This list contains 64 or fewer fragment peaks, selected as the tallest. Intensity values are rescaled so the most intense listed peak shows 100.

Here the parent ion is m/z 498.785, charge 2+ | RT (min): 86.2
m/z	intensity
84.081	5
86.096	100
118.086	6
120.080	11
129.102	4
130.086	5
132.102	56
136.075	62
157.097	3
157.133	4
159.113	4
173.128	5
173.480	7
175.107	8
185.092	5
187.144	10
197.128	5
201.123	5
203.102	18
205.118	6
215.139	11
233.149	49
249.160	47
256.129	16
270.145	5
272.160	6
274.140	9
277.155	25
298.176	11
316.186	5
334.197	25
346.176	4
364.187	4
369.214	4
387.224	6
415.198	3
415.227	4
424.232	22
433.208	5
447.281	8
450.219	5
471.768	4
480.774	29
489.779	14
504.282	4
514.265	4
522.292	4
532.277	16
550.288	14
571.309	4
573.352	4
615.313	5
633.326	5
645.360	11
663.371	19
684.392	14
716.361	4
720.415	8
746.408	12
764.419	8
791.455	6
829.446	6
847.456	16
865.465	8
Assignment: YLSSVITTI (99%)
Calculated monoisotopic mass: 995.5539 Da
Bond coverage: 6 of 8
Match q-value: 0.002
Order not fixed by the main ion series: Y1-L2, S4-V5
Peaks accounted for: 86.096 is imm. L/I, 132.102 is y1+, 136.075 is imm. Y, 173.128 is internal LS-CO, 175.107 is internal TT-CO, 185.092 is internal TT-H2O, 201.123 is internal LS, 203.102 is internal TT, 215.139 is y2-H2O+, 233.149 is y2+, 249.160 is a2+, 256.129 is internal SSV-H2O, 274.140 is internal SSV, 277.155 is b2+, 316.186 is y3-H2O+, 334.197 is y3+, 346.176 is b3-H2O+, 364.187 is b3+, 387.224 is internal LSSV, 433.208 is b4-H2O+, 447.281 is y4+, 489.779 is precursor-H2O++, 522.292 is a5+, 532.277 is b5-H2O+, 550.288 is b5+, 645.360 is b6-H2O+, 663.371 is b6+, 720.415 is y7+, 746.408 is b7-H2O+, 764.419 is b7+, 847.456 is b8-H2O+, 865.465 is b8+

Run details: Source species: Homo sapiens. The sample: run type: fraction series; strain: SK-N-MC expressing HLA-A*02:01; material: cells; health: Ewing sarcoma; treatment: interferon gamma; dose: 100 IU/mL; time: 24 h; extract: HLA class I peptides (bb7.2 immunoprecipitation); fraction: 5. Peptides analyzed as is, no protease digest. These are HCD spectra acquired on Orbitrap Fusion.